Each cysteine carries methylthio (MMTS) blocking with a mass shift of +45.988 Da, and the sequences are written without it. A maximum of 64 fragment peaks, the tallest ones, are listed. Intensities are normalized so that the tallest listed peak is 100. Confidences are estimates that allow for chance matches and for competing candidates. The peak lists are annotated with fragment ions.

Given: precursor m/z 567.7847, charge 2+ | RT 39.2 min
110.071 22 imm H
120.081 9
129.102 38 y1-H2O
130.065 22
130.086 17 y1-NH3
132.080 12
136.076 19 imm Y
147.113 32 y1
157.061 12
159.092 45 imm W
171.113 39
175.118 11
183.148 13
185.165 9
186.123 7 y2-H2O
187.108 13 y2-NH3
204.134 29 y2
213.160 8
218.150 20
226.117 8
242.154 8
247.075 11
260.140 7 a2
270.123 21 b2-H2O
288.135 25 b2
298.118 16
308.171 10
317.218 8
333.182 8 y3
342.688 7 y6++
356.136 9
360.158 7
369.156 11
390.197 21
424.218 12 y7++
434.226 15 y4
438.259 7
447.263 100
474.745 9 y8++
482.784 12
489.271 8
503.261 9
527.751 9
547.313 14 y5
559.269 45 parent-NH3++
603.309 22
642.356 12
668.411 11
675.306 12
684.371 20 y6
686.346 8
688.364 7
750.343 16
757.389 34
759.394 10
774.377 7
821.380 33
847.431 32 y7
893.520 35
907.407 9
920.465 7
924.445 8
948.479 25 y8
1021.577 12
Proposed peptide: WTYHLTEGK
Posterior probability: 99%
Modifications: none
Precursor mass error: +3.8 ppm
Matched intensity: 41%
Bond coverage: 8 of 8
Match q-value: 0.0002
Taxon: Rattus norvegicus
Measured neutral mass: 1133.555 Da
Apparently also in the isolation window: LGAPQTHLGLK, 2+, precursor 567.84. Ions: b2 171.11, y3 317.22, y6 668.41, y8 893.52, y10 1021.58

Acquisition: This sample is of Rattus norvegicus origin. The study asks how a spontaneous nonsense mutation in the Tuft1 gene, found in the BXH6 recombinant inbred rat strain, affects glucose and lipid metabolism. Liver proteomes of four wild-type and four Tuft1 mutant BXH6 rats were compared by label-free DDA proteomics. The sample: strain: BXH6 recombinant inbred; material: liver; genotype: Tuft1 nonsense mutant. Digestion of the proteins employed trypsin. The instrument was Orbitrap Exploris 480, and the fragmentation method was HCD.